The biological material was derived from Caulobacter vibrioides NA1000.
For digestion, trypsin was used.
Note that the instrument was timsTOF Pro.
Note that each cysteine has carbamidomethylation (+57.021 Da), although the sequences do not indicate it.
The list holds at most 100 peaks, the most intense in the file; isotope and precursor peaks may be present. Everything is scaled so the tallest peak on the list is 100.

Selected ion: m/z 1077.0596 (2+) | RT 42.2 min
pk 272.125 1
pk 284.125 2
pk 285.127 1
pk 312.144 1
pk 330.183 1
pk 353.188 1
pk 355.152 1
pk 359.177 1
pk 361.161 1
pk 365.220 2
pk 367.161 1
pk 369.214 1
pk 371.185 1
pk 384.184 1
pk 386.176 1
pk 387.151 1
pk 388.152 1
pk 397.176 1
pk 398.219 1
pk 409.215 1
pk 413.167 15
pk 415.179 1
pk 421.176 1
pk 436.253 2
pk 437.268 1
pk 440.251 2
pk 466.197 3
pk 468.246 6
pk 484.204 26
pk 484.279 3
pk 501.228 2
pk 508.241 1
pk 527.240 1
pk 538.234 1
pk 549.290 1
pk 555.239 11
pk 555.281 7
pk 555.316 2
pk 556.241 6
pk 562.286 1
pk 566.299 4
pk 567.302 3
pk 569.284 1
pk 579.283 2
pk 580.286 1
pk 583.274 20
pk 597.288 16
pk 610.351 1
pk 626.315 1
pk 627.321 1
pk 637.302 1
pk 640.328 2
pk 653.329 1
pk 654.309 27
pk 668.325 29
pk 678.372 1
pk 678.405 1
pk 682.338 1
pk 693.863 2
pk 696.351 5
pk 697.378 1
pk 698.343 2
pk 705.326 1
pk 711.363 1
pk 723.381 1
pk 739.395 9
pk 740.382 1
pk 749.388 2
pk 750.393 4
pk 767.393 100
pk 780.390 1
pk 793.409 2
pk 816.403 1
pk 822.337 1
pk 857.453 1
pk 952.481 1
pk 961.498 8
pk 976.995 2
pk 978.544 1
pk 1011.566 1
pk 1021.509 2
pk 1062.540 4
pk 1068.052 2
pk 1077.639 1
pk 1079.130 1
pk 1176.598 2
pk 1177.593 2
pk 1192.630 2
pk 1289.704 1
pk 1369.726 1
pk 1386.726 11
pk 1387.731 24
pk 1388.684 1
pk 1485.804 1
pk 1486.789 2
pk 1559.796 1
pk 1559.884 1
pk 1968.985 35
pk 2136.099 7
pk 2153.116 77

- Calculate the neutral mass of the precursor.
  Take the m/z, subtract 1.00728, multiply what remains by 2, and you get 2152.105 Da.

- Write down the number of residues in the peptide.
  Its length is 21 residues.

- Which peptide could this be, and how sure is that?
  IAPDAEAVPLNTPADLEAFAK (very high)

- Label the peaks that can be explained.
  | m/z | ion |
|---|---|
| 365.220 | y3 |
| 436.253 | y4 |
| 678.372 | y6 |
| 793.409 | y7 |
| 961.498 | y9 |
| 1062.540 | y10 |
| 1176.598 | y11 |
| 1386.726 | y13 |
| 693.863 | y13^2+ |
| 1485.804 | y14 |
| 1968.985 | y19 |
| 468.246 | b5 |
| 597.288 | b6 |
| 668.325 | b7 |
| 767.393 | b8 |
| 1192.630 | b12 |
| 1369.726 | y13-NH3 |
| 579.283 | b6-H2O |
| 749.388 | b8-H2O |
| 440.251 | a5 |
| 640.328 | a7 |
| 739.395 | a8 |
| 1068.052 | parent-H2O^2+ |
| 2153.116 | parent |
| 272.125 | AEA internal |
| 284.125 | APD internal |
| 387.151 | DAEA internal |
| 413.167 | PDAE internal |
| 484.204 | PDAEA internal |
| 583.274 | PDAEAV internal |
| 580.286 | b6-H2O isotope |
| 1177.593 | y11 isotope |